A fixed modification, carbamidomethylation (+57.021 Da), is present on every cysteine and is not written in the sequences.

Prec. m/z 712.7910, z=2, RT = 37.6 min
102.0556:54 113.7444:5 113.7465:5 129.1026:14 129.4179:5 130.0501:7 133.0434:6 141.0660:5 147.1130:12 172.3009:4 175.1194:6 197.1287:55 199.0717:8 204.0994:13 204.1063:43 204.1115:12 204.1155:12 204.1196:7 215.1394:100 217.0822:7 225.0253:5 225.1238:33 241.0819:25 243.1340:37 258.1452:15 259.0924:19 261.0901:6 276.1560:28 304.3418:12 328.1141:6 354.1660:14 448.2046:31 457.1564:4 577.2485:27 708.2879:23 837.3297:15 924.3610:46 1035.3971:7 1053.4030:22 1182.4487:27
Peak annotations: 147.1130 (y1), 276.1560 (y2), 448.2046 (y4), 577.2485 (y5), 708.2879 (y6), 837.3297 (y7), 924.3610 (y8), 1053.4030 (y9), 1182.4487 (y10), 243.1340 (b2), 129.1026 (y1-H2O), 258.1452 (y2-H2O), 1035.3971 (y9-H2O), 225.1238 (b2-H2O), 354.1660 (b3-H2O), 102.0556 (a1), 215.1394 (a2), 199.0717 (internal-ES-H2O), 217.0822 (internal-ES), 241.0819 (internal-EE-H2O), 259.0924 (internal-EE), 261.0901 (internal-EM)
Call: ELEESEMEGDEK
Chance of being right: 99%
Modified residues: none; Error: +1.0 ppm; Matched intensity: 73%; Backbone bonds with an ion: 9 of 11; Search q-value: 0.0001; Precursor neutral mass: 1423.567 Da; Order taken from the database: E1-L2, G9-D10

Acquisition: Digestion protease: trypsin. Data were collected on Q Exactive.